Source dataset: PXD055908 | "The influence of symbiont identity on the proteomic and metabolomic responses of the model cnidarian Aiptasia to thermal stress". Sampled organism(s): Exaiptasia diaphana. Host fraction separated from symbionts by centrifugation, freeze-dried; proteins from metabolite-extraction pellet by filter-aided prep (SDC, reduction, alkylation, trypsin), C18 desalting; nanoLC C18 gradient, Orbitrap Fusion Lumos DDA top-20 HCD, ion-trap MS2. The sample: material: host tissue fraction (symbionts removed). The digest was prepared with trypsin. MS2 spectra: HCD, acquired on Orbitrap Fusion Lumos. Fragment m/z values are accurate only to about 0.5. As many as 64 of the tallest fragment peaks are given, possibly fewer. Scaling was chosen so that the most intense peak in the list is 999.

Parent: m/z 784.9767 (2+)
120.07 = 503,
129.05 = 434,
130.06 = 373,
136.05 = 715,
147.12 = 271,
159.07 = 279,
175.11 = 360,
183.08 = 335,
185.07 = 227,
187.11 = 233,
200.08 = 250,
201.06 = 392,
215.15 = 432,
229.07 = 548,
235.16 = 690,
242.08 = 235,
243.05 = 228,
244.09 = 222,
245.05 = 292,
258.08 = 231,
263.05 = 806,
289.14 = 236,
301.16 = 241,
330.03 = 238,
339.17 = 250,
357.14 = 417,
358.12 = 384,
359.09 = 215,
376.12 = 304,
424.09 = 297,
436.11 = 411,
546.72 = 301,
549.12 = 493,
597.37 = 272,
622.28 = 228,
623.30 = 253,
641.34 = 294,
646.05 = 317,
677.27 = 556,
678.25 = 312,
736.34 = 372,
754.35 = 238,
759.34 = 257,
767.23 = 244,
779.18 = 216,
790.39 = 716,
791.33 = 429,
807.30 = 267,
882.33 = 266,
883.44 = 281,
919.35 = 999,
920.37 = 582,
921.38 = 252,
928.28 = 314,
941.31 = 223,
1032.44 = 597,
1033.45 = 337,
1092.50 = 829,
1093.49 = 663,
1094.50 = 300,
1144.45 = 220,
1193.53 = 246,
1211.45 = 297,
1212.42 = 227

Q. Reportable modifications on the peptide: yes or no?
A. None to report.

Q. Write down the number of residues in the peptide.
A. A total of 14 residues.

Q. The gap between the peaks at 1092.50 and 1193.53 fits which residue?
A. The residue matching the gap of 101.03 is threonine (T), residue mass 101.05.

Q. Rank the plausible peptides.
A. YVITPIQLGNIPLK, confident

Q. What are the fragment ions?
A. 1092.50 y10, 263.05 b2, 235.16 a2, 1093.49 y10 isotope, 129.05 y1-H2O, 357.14 y3, 928.28 b8, 376.12 b3, 546.72 y10²⁺, 641.34 y6, 245.05 b2-H2O, 597.37 y11²⁺, 147.12 y1, 882.33 y8, 623.30 y6-H2O, 339.17 y3-H2O, 1193.53 y11, 754.35 y7, 242.08 y2-H2O